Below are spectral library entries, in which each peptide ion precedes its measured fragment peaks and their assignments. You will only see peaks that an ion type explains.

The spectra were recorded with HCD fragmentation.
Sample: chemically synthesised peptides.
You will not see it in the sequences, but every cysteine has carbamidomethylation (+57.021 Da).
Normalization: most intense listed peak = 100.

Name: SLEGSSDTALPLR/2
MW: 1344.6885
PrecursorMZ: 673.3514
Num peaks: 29
173.128 61 a2
175.119 19 y1
201.123 61 b2
215.138 7 internal LE-CO
243.132 6 internal LE
274.101 8 internal EGS
288.201 6 y2
330.166 19 b3
385.255 100 y3
387.186 6 b4
456.207 6 b5-H2O
474.217 5 b5
498.340 27 y4
569.376 21 y5
573.291 28 y11^2+
629.832 6 y12^2+
664.342 44 parent-H2O^2+
670.424 23 y6
785.450 18 y7
830.348 10 b9-H2O
848.354 9 b9
872.483 38 y8
943.428 10 b10-H2O
959.517 18 y9
961.439 13 b10
998.530 5 y10-H2O
999.517 5 y10-NH3
1016.536 70 y10
1145.581 41 y11
Confidence: 0.99